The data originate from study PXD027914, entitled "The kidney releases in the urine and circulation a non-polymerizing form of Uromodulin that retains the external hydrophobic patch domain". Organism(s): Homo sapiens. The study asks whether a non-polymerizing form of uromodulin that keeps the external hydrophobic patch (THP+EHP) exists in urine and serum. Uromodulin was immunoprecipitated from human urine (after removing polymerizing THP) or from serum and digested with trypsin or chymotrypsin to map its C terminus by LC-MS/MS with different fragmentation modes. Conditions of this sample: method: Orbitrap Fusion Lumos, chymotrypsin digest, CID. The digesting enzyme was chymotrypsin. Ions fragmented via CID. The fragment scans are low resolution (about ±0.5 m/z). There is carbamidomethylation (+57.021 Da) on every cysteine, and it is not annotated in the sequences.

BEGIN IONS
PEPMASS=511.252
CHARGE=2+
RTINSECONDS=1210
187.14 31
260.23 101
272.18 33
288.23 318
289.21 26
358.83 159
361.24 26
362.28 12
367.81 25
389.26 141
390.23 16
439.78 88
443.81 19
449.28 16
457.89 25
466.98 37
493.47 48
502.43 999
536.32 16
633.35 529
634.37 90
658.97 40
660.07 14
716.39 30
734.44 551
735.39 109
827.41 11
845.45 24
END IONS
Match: TWTPSSGKSA 0.99
Modifications: none; Formula: C44H68N12O16; Explained intensity: 91%; Cleavages seen: 7 of 9; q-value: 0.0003; Peptide ends: one end was not made by the enzyme
Fragment ions:
502.43,prec-18^2+
734.44,y(8)
633.35,y(7)
288.23,b(2)
358.83,y(8)-18^2+
389.26,b(3)
735.39,y(8) M+1
260.23,a(2)
634.37,y(7) M+1
466.98,b(9)^2+
716.39,y(8)-18
361.24,a(3)
367.81,y(8)^2+
845.45,b(8)
449.28,y(5)
390.23,b(3) M+1
536.32,y(6)
362.28,y(4)
827.41,b(8)-18